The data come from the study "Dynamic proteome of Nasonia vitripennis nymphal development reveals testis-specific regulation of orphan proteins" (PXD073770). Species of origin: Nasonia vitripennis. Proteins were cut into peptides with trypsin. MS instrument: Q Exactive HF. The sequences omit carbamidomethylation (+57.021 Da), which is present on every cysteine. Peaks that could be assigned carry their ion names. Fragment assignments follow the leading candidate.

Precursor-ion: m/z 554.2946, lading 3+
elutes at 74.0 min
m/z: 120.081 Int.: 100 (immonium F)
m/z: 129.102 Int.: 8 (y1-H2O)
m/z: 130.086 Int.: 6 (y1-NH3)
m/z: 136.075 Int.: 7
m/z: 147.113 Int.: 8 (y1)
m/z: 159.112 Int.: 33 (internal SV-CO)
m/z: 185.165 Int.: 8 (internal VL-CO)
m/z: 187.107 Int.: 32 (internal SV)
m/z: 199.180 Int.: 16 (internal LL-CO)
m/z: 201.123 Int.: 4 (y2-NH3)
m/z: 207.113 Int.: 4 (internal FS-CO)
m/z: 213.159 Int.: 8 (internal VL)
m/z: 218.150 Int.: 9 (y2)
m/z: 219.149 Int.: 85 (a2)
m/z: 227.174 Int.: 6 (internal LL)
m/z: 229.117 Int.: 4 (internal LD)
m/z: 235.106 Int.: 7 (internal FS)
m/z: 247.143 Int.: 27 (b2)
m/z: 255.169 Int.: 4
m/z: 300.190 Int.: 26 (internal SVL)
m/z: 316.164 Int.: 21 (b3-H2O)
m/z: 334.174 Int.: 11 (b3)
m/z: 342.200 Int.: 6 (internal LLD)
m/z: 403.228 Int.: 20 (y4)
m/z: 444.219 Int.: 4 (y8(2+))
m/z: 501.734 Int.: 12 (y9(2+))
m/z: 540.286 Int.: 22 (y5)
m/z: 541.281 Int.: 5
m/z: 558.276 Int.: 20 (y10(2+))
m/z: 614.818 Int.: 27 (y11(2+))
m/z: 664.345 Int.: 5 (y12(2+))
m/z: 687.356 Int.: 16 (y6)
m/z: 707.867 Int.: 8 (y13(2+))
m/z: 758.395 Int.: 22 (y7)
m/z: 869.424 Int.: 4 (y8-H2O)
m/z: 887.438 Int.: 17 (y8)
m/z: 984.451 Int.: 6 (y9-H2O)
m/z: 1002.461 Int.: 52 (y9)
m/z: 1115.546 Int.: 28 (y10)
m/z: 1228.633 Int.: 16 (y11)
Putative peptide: VFSVLLDEAFHGQAK
Estimated probability: 99%
Formula: C77H117N19O22; Precursor error: -0.1 ppm; Matched intensity: 98%; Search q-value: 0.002; Organism: Nasonia vitripennis; Cleavage: one end was not made by the enzyme